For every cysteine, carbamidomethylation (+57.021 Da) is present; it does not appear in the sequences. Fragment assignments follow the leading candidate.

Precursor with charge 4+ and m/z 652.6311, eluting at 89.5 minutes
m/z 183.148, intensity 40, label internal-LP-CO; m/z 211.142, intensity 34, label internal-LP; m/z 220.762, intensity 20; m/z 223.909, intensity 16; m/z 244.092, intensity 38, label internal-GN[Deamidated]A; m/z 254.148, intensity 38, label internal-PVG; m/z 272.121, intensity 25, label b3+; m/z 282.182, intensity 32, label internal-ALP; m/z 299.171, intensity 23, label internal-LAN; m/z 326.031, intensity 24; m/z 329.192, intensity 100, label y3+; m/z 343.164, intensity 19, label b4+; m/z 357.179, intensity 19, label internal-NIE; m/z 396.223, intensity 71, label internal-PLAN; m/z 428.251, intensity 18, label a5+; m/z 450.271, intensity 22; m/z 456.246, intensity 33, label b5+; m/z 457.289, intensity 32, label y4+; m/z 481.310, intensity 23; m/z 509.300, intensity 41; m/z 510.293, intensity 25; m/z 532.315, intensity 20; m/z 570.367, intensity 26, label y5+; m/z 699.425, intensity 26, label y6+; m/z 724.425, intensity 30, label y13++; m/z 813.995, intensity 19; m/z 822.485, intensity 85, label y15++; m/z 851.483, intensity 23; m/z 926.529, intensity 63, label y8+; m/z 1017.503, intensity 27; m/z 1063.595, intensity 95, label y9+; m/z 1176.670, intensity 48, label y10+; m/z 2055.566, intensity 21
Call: VGN[Deamidated]ALPLANIPVGTLIHNIELKPGR
Confidence: fairly high, 95%
Modified residues: deamidation on N3 | Chemical formula: C118H199N33O33 | Monoisotopic mass: 2606.4908 Da | Error: +1.7 ppm | Explained intensity: 76% | Bond coverage: 12 of 24 | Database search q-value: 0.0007 | Order not fixed by the main ion series: V1-N3, P6-I10, P11-V12, G13-L15, N18-I19, P23-R25

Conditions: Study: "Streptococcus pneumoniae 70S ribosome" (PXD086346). The sample under study is from Streptococcus pneumoniae TIGR4. Purified 70S ribosomes were lysed in LDS buffer with nuclease. 20 µg of protein was run partway into a 10% Bis-Tris gel and Coomassie stained. Each lane was cut into three slices and digested with trypsin. LC-MS/MS on a Q Exactive HF. Sample details: strain: TIGR4; material: purified 70S ribosome; genotype: wild type; extract: in-gel trypsin digest, three gel slices. Protein digestion was performed with trypsin. The instrument used was Q Exactive HF.